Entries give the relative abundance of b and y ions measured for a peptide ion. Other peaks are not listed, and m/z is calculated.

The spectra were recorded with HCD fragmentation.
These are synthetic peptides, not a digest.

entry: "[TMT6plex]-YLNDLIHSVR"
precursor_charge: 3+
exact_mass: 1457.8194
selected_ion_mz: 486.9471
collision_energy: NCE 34
mz_array: [175.119, 249.643, 274.187, 306.185, 361.219, 362.727, 393.234, 420.240, 498.278, 506.318, 549.811, 611.362, 620.361, 724.446, 735.387, 839.473, 848.472, 961.556]
intensity_array: [19, 100, 6, 16, 47, 7, 19, 2, 83, 14, 1, 23, 10, 2, 62, 1, 23, 6]
ion: ["y1", "y4++", "y2", "y5++", "y3", "y6++", "b1", "y7++", "y4", "b2", "b7++", "y5", "b3", "y6", "b4", "y7", "b5", "b6"]

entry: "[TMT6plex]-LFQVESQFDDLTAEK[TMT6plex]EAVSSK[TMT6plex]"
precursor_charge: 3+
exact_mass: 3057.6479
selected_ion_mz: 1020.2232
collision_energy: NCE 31
mz_array: [343.254, 376.276, 810.982, 999.543, 1171.610]
intensity_array: [100, 50, 100, 100, 50]
ion: ["b1", "y1", "y11++", "y14++", "y17++"]

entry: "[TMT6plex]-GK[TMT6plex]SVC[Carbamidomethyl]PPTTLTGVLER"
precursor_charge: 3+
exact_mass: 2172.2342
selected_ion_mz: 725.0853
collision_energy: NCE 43
mz_array: [175.119, 287.192, 304.162, 322.728, 366.244, 415.779, 417.246, 495.285, 495.794, 516.314, 543.811, 544.320, 573.336, 592.338, 643.371, 644.450, 674.383, 693.894, 731.482, 750.436, 787.467, 830.550, 888.515, 989.563, 990.581, 1086.615, 1087.633, 1183.668, 1184.686, 1343.699, 1442.767, 1529.799]
intensity_array: [100, 18, 10, 13, 53, 50, 8, 5, 91, 7, 3, 19, 28, 4, 12, 32, 32, 9, 28, 4, 20, 18, 30, 26, 29, 40, 19, 31, 19, 9, 3, 3]
ion: ["y1", "b1", "y2", "b2++", "b3++", "b4++", "y3", "y9++", "b5++", "y4", "y10++", "b6++", "y5", "y11++", "b8++", "b2", "y6", "b9++", "b3", "b10++", "y7", "b4", "y8", "y9", "b5", "y10", "b6", "y11", "b7", "y12", "y13", "y14"]

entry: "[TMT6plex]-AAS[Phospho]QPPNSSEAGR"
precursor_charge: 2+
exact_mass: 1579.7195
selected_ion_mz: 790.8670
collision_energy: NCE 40
mz_array: [175.119, 232.140, 301.207, 303.178, 372.244, 432.220, 457.720, 519.252, 606.284, 720.327, 817.380, 914.433, 1042.491]
intensity_array: [37, 7, 79, 51, 48, 4, 12, 9, 15, 7, 28, 100, 9]
ion: ["y1", "y2", "b1", "y3", "b2", "y4", "y9++", "y5", "y6", "y7", "y8", "y9", "y10"]

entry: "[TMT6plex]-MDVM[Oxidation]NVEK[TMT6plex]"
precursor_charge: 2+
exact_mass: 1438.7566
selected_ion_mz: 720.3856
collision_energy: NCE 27
mz_array: [361.211, 376.276, 476.238, 505.318, 575.306, 604.387, 718.430, 722.341, 836.384, 865.465, 935.453, 964.534, 1064.495]
intensity_array: [40, 55, 100, 30, 30, 11, 21, 9, 8, 13, 10, 26, 14]
ion: ["b1", "y1", "b2", "y2", "b3", "y3", "y4", "b4", "b5", "y5", "b6", "y6", "b7"]

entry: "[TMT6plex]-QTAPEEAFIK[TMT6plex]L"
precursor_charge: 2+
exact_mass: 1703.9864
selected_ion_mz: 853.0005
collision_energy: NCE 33
mz_array: [358.229, 459.276, 489.360, 530.314, 588.347, 602.444, 627.366, 749.512, 756.409, 787.453, 820.549, 885.452, 949.592, 956.489, 1078.635, 1103.557, 1175.687, 1216.641, 1246.724, 1347.772]
intensity_array: [73, 56, 47, 100, 2, 20, 2, 13, 11, 56, 18, 16, 10, 11, 3, 13, 58, 12, 14, 20]
ion: ["b1", "b2", "y2", "b3", "y8++", "y3", "b4", "y4", "b5", "b10++", "y5", "b6", "y6", "b7", "y7", "b8", "y8", "b9", "y9", "y10"]

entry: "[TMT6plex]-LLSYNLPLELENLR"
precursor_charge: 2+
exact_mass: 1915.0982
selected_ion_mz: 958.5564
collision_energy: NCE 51
mz_array: [175.119, 288.203, 343.254, 402.246, 456.338, 531.289, 543.370, 644.373, 706.434, 773.415, 820.477, 933.561, 983.552]
intensity_array: [50, 10, 100, 12, 45, 3, 45, 7, 14, 1, 30, 5, 2]
ion: ["y1", "y2", "b1", "y3", "b2", "y4", "b3", "y5", "b4", "y6", "b5", "b6", "y8"]

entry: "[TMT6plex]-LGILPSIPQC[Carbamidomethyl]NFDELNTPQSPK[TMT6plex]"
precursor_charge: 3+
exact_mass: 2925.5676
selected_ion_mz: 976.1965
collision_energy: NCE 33
mz_array: [237.168, 343.254, 376.276, 393.240, 400.276, 443.763, 473.328, 513.360, 560.361, 626.444, 688.419, 785.472, 810.529, 886.520, 923.613, 1000.562, 1002.488, 1113.646, 1148.724, 1242.689, 1308.755, 1357.716, 1422.798]
intensity_array: [2, 6, 17, 20, 5, 6, 75, 27, 38, 67, 8, 100, 30, 16, 81, 17, 3, 5, 5, 2, 2, 3, 2]
ion: ["y2++", "b1", "y1", "y5++", "b2", "y6++", "y2", "b3", "y3", "b4", "y4", "y5", "b6", "y6", "b7", "y7", "y15++", "y8", "b9", "y9", "b10", "y10", "b11"]

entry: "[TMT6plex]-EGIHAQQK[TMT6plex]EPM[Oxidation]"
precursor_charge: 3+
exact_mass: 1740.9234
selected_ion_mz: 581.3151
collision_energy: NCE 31
mz_array: [166.053, 263.106, 333.692, 359.213, 369.211, 392.149, 416.234, 433.240, 439.236, 497.269, 503.265, 529.318, 538.784, 607.313, 666.377, 675.898, 737.414, 740.420, 749.406, 865.473, 877.465, 1005.524, 1076.561]
intensity_array: [15, 100, 87, 3, 38, 3, 3, 52, 3, 31, 5, 44, 8, 5, 28, 26, 11, 77, 13, 3, 10, 5, 2]
ion: ["y1", "y2", "b4++", "b1", "b5++", "y3", "b2", "b6++", "y5++", "b7++", "y6++", "b3", "y7++", "y8++", "b4", "b8++", "b5", "b9++", "y4", "b6", "y5", "y6", "y7"]

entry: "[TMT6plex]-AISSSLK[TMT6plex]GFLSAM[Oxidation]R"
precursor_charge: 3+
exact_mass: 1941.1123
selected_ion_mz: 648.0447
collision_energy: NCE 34
mz_array: [175.119, 301.207, 393.191, 399.202, 414.291, 480.223, 501.323, 573.368, 577.831, 588.355, 593.308, 601.879, 634.373, 675.413, 721.405, 731.955, 764.921, 775.471, 788.472, 797.397, 810.990, 821.463, 884.508]
intensity_array: [99, 64, 5, 8, 43, 9, 14, 100, 6, 14, 4, 48, 27, 97, 5, 66, 30, 60, 10, 8, 56, 23, 32]
ion: ["y1", "b1", "y3", "y7++", "b2", "y4", "b3", "b7++", "y8++", "b4", "y5", "b8++", "y9++", "b9++", "y11++", "b10++", "y12++", "b11++", "b6", "y7", "b12++", "y13++", "b13++"]

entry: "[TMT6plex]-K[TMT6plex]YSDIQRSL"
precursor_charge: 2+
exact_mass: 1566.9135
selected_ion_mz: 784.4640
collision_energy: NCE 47
mz_array: [132.102, 219.134, 375.235, 476.779, 503.294, 533.321, 587.428, 597.350, 616.378, 731.405, 750.491, 818.437, 837.523, 952.550, 981.500, 1065.635, 1193.693]
intensity_array: [4, 8, 9, 100, 42, 5, 19, 10, 59, 4, 3, 3, 3, 36, 6, 3, 2]
ion: ["y1", "y2", "y3", "b4++", "y4", "b5++", "b1", "b6++", "y5", "y6", "b2", "y7", "b3", "b4", "y8", "b5", "b6"]

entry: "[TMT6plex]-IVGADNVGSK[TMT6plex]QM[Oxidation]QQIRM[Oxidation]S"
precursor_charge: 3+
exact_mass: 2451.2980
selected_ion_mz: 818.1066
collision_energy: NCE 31
mz_array: [343.254, 442.323, 685.408, 764.448, 799.451, 884.456]
intensity_array: [75, 25, 100, 25, 25, 50]
ion: ["b1", "b2", "b5", "b11++", "b6", "y13++"]